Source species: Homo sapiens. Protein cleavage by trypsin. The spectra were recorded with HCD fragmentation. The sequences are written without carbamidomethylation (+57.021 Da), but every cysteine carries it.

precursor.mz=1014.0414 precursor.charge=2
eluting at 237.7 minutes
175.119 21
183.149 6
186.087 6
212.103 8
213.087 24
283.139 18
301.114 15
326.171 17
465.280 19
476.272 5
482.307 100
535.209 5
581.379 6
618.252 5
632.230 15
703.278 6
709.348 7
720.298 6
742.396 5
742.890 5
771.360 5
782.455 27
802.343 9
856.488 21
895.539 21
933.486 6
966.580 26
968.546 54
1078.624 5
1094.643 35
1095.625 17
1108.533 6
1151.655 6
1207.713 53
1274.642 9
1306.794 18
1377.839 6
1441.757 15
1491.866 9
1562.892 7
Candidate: ANDYANAVLQALSNVPPLR as its M+1 isotope
Conf.: 90%
Theoretical neutral mass: 2025.0643 Da
Intensity explained: 63%
Organism: Homo sapiens
Measured neutral mass: 2026.068 Da (M+1 peak)
Order not fixed by the main ion series: A1-N2, S13-N14, P16-L18
Matched peaks: 175.119: y1 | 186.087: b2 | 301.114: b3 | 465.280: y4-NH3 | 482.307: y4 | 535.209: b5 | 581.379: y5 | 632.230: b6-NH3 | 703.278: b7-NH3 | 720.298: b7 | 782.455: y7 | 802.343: b8-NH3 | 895.539: y8 | 966.580: y9 | 1094.643: y10 | 1207.713: y11 | 1306.794: y12 | 1377.839: y13 | 1491.866: y14 | 1562.892: y15